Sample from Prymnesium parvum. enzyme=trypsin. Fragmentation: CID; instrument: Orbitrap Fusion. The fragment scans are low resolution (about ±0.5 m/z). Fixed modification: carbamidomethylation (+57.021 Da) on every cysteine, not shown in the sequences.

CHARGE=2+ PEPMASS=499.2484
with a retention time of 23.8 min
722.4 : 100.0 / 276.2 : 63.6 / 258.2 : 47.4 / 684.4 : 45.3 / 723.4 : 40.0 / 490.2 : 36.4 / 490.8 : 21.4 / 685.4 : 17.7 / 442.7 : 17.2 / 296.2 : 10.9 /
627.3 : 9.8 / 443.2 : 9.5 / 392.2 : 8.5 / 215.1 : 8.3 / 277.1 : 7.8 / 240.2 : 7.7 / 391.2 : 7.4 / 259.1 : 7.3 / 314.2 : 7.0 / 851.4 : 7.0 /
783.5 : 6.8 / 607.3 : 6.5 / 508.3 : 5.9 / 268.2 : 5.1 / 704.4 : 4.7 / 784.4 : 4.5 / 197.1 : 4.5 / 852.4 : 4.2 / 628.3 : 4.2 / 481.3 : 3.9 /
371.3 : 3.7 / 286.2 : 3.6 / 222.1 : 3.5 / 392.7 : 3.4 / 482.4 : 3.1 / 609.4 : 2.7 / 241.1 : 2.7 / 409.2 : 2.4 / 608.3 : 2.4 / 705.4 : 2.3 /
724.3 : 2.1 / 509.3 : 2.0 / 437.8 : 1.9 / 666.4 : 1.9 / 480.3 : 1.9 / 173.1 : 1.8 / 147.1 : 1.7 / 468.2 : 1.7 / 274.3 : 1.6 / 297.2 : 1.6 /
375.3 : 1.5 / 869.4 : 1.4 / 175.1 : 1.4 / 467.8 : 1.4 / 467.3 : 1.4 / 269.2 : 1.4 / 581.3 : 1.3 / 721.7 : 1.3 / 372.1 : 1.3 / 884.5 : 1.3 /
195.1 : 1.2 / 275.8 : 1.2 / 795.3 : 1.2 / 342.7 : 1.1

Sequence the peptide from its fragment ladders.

The 2+ precursor at m/z 499.2484 corresponds to a neutral mass of 996.482 Da.

From a start of water plus a proton (19.018), the y ions read from the C-terminal end:
y2 276.2: +257.2 = a gap that fits A + W, or C(+57.02) + P, or E + K/Q, or R + T (order open)
y3 391.2: +115.0 = D
y5 627.3: +236.1 = a gap that fits H + V (order open)
y6 684.4: +57.1 = G
y7 783.5: +99.1 = V
Gap from the last y ion to MH+: 214.0 = a gap that fits D + V, or L/I + T (order open)

The b ions, taken from the N-terminus, build up from a proton (1.007):
b2 215.1: +214.1 = a gap that fits D + V, or L/I + T (order open)
b3 314.2: +99.1 = V
b4 371.3: +57.1 = G
b5 508.3: +137.0 = H
b6 607.3: +99.0 = V
b7 722.4: +115.1 = D
b8 851.4: +129.0 = E
Last b ion to whole peptide (MH+, less water): 128.1 = K/Q

So far the sequence reads [214.1]VGHVDE(K/Q), with masses in place of the unread parts.

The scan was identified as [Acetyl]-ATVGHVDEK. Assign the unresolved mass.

[Acetyl]-AT accounts for the 214.1 gap (calc. 214.095).
The peptide's calculated mass is 996.488 Da.

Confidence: 99%
Interpreted peaks:
197.1 → b2-H2O
215.1 → b2
258.2 → y2-H2O
276.2 → y2
286.2 → a3
296.2 → b3-H2O
314.2 → b3
371.3 → b4
372.1 → b4 13C
391.2 → y3
392.2 → y7^2
442.7 → y8^2
508.3 → b5
509.3 → b5 13C
607.3 → b6
608.3 → b6 13C
609.4 → y5-H2O
627.3 → y5
628.3 → y5 13C
684.4 → y6
685.4 → y6 13C
704.4 → b7-H2O
705.4 → b7-H2O 13C
722.4 → b7
723.4 → b7 13C
783.5 → y7
851.4 → b8
852.4 → b8 13C